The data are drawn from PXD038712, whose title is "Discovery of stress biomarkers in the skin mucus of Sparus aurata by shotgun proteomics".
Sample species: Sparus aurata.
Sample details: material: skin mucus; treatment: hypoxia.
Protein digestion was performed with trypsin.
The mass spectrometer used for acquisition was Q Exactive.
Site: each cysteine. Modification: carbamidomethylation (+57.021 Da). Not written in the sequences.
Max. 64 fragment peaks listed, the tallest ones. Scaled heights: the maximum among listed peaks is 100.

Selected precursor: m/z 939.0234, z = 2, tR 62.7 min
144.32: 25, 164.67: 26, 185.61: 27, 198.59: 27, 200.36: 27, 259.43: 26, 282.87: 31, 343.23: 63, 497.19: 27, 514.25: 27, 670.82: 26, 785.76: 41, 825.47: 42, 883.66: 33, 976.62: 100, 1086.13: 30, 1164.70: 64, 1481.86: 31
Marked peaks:
| m/z | ion |
|---|---|
| 343.23 | y3 +PVK |
| 976.62 | y10 |
| 1164.70 | y12 +ST |
Sequences that fit:
  VEPASTQSTPVVAAPVPVK	60%
  another sequence or form	40%